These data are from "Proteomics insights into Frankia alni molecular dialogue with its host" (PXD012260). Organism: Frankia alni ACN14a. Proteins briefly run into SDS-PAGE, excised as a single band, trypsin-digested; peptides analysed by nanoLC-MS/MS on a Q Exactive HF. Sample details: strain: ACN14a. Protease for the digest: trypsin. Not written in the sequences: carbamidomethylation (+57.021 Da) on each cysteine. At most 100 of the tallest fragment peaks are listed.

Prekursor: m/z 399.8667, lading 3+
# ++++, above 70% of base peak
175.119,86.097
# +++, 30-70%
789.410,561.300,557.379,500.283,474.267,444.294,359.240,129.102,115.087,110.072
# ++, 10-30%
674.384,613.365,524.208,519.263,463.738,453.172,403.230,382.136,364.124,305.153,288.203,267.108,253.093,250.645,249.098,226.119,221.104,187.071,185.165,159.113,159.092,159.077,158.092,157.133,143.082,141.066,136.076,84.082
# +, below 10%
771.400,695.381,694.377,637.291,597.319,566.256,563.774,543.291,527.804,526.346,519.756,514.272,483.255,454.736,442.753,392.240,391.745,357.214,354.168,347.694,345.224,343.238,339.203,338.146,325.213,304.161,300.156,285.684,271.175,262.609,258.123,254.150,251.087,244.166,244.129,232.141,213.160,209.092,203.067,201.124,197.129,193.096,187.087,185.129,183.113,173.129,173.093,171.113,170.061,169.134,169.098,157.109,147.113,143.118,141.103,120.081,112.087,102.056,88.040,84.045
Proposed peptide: AAEHDLSDAIR, 99%
Mods: none
Formula: C49H80N16O19
Monoisotopic mass: 1196.5786 Da
Intensity explained: 58%
Protein: Uncharacterized protein (FRAAL4514, Q0RH77)
Position in protein: 146-156
Species: Frankia alni
Order not shown by the fragments: none
Identified fragments: 86.097 = immonium L/I; 175.119 = y1; 359.240 = y3; 115.087 = a2; 474.267 = y4; 110.072 = immonium H; 561.300 = y5; 789.410 = y7; 463.738 = y8²⁺; 288.203 = y2; 524.208 = b5; 253.093 = internal HD; 143.082 = b2; 674.384 = y6; 249.098 = internal EH-H2O; 267.108 = internal EH; 157.133 = internal AI-CO; 364.124 = internal EHD-H2O; 453.172 = internal AEHD; 159.077 = internal DA-CO; 187.071 = internal DA; 382.136 = internal EHD; 158.092 = y1-NH3; 244.129 = a3; 201.124 = internal LS; 173.129 = internal LS-CO; 185.129 = internal AI; 454.736 = y8-H2O²⁺; 637.291 = b6; 563.774 = y10²⁺; 271.175 = y2-NH3; 112.087 = immonium R-NH3; 338.146 = internal AEH; 771.400 = y7-H2O; 88.040 = immonium D; 262.609 = b5²⁺; 543.291 = y5-H2O; 183.113 = internal LS-H2O; 84.045 = immonium E-H2O; 300.156 = internal DAI; 102.056 = immonium E; 157.109 = y1-H2O; 203.067 = internal SD